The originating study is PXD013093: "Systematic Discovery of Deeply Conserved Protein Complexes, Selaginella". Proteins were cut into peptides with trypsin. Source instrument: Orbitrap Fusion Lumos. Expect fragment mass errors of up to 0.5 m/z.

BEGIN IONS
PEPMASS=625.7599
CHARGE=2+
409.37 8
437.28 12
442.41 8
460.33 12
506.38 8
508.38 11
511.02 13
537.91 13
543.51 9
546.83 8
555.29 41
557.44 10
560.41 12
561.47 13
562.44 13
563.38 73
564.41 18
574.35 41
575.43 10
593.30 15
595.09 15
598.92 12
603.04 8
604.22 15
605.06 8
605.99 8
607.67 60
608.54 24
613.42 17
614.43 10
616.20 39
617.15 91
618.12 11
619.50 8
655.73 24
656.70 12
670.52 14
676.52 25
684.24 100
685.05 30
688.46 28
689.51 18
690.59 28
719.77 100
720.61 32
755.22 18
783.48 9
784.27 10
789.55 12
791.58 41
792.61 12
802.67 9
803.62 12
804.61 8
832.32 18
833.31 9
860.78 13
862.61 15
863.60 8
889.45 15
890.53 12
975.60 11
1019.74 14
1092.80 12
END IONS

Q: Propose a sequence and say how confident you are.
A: GTDDADLGDDTR
Confidence: firm

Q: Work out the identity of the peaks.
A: 442.41 = b5-H2O+; 460.33 = b5+; 506.38 = y4+; 546.83 = y10++; 557.44 = b6-H2O+; 563.38 = y5+; 564.41 = y5+ iso1; 617.15 = prec-H2O++; 670.52 = b7-H2O+; 676.52 = y6+; 688.46 = b7+; 791.58 = y7+; 792.61 = y7+ iso1; 862.61 = y8+; 863.60 = y8+ iso1; 975.60 = b10+

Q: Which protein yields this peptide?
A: Alanine--tRNA ligase (SELMODRAFT_136926, D8TCM1), residues 199 to 210.

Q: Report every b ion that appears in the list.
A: b5, b7 and b10.